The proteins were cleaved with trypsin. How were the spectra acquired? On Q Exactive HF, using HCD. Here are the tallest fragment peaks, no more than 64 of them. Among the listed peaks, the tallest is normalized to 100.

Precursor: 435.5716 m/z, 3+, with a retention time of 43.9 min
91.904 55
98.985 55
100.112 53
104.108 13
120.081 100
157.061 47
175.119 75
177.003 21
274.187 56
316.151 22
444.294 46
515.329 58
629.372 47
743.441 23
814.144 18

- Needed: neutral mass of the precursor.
  Neutral mass: 1303.693 Da; formula: (m/z − 1.00728) × 3.

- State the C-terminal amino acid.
  Arginine (R)

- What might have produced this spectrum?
  - SDLFNVNAGIVR, very strong, 99%

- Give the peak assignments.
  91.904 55 ?
98.985 55 ?
100.112 53 ?
104.108 13 ?
120.081 100 immonium F
157.061 47 ?
175.119 75 y_1
177.003 21 ?
274.187 56 y_2
316.151 22 b_3
444.294 46 y_4
515.329 58 y_5
629.372 47 y_6
743.441 23 ?
814.144 18 ?

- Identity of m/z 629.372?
  m/z 629.372: y_6, the last 6 residues (NAGIVR), charge 1+.

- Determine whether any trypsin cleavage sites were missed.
  No.

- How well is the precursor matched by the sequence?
  That is an error of +3.5 ppm, since the calculated m/z is 435.5701.